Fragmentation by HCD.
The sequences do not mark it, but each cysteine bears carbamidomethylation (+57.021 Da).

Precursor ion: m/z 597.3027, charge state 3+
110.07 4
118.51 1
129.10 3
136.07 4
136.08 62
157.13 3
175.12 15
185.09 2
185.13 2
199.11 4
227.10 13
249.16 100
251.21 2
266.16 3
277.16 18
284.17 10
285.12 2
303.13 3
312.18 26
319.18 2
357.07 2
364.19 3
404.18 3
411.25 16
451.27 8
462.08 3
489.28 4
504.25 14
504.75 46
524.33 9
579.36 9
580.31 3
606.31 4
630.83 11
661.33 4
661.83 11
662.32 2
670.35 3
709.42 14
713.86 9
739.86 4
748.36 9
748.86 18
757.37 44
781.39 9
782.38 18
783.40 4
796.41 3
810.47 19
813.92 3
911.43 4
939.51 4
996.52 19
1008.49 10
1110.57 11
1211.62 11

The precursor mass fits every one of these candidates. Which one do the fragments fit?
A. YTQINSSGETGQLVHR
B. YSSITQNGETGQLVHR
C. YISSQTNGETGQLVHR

C, namely YISSQTNGETGQLVHR. Compare the matched b and y ions: 9 for A, 10 for B and 16 for C.

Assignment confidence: 99%
Fragment ions: 175.12 -> y1; 312.18 -> y2; 411.25 -> y3; 524.33 -> y4; 709.42 -> y6; 810.47 -> y7; 939.51 -> y8; 996.52 -> y9; 1110.57 -> y10; 1211.62 -> y11; 606.31 -> y11^2+; 713.86 -> y13^2+; 757.37 -> y14^2+; 813.92 -> y15^2+; 277.16 -> b2; 364.19 -> b3; 661.33 -> y12-H2O^2+; 661.83 -> y12-NH3^2+; 748.36 -> y14-H2O^2+; 748.86 -> y14-NH3^2+; 662.32 -> b6-H2O; 249.16 -> a2; 285.12 -> int. SSQ-H2O; 303.13 -> int. SSQ; 404.18 -> int. SSQT; 110.07 -> H immonium; 136.08 -> Y immonium